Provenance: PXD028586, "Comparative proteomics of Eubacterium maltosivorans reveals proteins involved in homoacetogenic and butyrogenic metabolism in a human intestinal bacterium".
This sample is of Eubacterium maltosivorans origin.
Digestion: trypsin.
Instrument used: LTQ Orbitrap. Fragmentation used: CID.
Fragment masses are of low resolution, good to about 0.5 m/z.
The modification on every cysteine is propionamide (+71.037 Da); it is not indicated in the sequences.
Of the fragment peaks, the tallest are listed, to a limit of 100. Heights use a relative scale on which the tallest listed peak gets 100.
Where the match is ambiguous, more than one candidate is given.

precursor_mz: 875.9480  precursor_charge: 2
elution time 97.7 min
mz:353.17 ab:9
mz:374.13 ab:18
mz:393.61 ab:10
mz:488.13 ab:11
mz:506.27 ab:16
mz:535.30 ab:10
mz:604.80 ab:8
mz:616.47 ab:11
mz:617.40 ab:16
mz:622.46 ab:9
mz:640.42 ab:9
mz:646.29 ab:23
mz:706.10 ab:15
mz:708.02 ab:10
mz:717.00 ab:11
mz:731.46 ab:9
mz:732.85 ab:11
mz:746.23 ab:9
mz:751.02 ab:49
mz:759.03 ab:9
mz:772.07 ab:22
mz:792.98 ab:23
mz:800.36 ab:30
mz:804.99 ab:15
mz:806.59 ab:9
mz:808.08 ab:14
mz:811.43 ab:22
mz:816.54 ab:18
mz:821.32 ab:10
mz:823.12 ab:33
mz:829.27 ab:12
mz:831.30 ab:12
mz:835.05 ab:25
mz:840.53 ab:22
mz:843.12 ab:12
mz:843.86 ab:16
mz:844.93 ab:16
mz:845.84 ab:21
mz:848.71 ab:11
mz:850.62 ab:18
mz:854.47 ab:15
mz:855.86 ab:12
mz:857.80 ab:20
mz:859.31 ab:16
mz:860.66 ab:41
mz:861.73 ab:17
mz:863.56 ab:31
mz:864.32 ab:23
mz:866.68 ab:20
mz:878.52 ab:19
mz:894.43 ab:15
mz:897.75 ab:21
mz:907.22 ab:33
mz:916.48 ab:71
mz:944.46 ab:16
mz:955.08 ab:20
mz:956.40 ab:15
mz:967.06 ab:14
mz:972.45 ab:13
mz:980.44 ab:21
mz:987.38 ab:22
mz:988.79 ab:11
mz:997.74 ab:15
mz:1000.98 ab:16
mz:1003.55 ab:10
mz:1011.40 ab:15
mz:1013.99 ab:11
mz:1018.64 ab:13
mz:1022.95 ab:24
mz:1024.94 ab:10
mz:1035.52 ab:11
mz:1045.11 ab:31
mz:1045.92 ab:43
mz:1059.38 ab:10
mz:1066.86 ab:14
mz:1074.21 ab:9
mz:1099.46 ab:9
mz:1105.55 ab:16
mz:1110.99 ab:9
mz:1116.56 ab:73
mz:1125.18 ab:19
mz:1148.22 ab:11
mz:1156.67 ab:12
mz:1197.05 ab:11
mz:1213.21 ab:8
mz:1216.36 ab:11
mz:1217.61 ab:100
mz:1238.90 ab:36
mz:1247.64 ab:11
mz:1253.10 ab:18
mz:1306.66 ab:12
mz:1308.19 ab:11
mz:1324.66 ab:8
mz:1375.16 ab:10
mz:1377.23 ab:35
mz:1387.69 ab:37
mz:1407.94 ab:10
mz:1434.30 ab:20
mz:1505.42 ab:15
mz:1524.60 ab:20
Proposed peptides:
1. YSLGLTAEADNIEGAVK, probability 0.99
Modifications: none
Elemental formula: C76H123N19O28
Explained intensity: 21%
Bond coverage: 7 of 16
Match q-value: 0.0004
Organism: Eubacterium maltosivorans
Annotated peaks:
m/z 1217.61: y12
m/z 1116.56: y11
m/z 916.48: y9
m/z 751.02: y15²⁺
m/z 1387.69: y14
m/z 374.13: y4
m/z 506.27: a5
m/z 617.40: b6-H2O
m/z 616.47: y6
m/z 1003.55: b10-H2O